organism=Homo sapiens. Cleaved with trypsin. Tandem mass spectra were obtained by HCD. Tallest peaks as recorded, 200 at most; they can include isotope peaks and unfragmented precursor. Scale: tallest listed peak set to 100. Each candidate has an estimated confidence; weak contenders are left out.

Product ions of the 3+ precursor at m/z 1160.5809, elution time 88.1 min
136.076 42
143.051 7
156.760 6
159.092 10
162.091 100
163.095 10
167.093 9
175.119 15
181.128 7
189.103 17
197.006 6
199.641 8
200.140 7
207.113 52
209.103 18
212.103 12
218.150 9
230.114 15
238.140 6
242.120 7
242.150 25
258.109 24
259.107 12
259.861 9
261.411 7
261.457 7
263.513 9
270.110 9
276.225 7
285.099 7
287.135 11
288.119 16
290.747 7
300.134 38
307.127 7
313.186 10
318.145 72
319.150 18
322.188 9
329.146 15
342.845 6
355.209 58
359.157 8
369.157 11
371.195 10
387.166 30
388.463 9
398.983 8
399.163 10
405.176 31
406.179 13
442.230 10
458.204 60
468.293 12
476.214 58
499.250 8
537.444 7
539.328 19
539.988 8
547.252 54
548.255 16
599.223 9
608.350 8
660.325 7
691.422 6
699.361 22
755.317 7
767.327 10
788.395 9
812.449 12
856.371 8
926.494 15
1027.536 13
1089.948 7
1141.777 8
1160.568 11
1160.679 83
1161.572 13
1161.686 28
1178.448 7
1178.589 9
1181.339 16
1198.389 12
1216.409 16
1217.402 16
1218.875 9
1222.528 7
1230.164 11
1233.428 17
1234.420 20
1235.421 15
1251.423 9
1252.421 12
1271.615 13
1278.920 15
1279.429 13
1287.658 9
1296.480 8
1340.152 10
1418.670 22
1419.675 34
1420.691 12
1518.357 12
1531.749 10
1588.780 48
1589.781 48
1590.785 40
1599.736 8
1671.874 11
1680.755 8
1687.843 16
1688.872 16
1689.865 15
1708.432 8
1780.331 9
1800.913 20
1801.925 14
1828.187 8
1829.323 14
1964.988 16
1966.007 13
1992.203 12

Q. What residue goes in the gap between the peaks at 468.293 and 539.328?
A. The two peaks differ by 71.035; this matches alanine (A), residue mass 71.037.

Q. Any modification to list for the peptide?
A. Yes. Modification entry: acetylation on the N-terminus and carbamidomethylation on C27.

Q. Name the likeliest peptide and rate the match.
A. {"(ac)-FQSAAIGALQEASEAYLVGLFEDTNLC(cam)AIHAK": "99%"}

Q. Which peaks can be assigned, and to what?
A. 136.08 Imm-Y; 162.09 a1; 163.10 a1 13C; 200.14 y2-H2O; 209.10 HA internal; 212.10 SAA-H2O internal; 218.15 y2; 230.11 SAA internal; 242.15 LQ internal; 258.11 QE internal; 270.11 EAS-H2O internal; 287.14 QSA internal; 288.12 EAS internal; 300.13 b2-H2O; 313.19 ALQ internal; 318.15 b2; 319.15 b2 13C; 322.19 AIH internal; 329.15 QEA internal; 355.21 y3; 359.16 ASEA internal; 371.20 LQE internal; 387.17 b3-H2O; 405.18 b3; 406.18 b3 13C; 442.23 ALQE internal; 458.20 b4-H2O; 468.29 y4; 476.21 b4; 539.33 y5; 547.25 b5; 548.26 b5 13C; 660.33 b6; 699.36 y6; 788.40 b8; 812.45 y7; 926.49 y8; 1027.54 y9; 1271.62 y11; 1418.67 y12; 1419.68 y12 13C; 1531.75 y13; 1588.78 y14; 1589.78 y14 13C; 1590.79 y14 13C2; 1687.84 y15; 1800.91 y16; 1801.93 y16 13C

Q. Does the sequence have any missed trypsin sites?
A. The peptide contains none.

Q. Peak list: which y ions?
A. y2, y3, y4, y5, y6, y7, y8, y9, y11, y12, y13, y14, y15 and y16.